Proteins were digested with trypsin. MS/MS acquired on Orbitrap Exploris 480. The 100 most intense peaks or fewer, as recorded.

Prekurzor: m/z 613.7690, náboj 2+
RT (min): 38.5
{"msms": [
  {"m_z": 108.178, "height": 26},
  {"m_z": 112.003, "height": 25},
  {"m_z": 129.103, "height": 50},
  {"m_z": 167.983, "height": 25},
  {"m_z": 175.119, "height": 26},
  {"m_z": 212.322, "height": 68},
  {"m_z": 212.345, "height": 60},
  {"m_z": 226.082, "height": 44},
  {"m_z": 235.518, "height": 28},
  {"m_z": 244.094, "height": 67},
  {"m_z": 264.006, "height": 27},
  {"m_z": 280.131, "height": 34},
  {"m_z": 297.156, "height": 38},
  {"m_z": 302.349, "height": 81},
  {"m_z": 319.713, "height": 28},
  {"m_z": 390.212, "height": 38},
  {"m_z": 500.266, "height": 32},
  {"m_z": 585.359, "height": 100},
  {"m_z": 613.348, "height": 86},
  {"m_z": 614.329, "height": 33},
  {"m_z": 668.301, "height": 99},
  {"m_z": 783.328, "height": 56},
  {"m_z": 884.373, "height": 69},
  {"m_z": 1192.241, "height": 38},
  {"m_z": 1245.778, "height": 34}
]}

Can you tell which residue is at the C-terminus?
Arginine (R).

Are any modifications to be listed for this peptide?
Negative.

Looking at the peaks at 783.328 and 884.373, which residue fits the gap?
The interval measures 101.045 and matches threonine (T), residue mass 101.048.

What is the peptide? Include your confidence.
  ENVTDYDSQR (99%)

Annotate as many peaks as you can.
175.119 → y1
226.082 → b2-H2O
244.094 → b2
390.212 → y3
668.301 → y5
783.328 → y6
884.373 → y7

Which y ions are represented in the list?
y1, y3, y5, y6 and y7.

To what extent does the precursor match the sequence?
+1.9 ppm, based on a calculated m/z of 613.7678.

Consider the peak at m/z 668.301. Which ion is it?
The annotation at m/z 668.301 is y5, which stands for the last 5 residues (YDSQR), charge 1+.

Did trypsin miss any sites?
Missed sites: 0.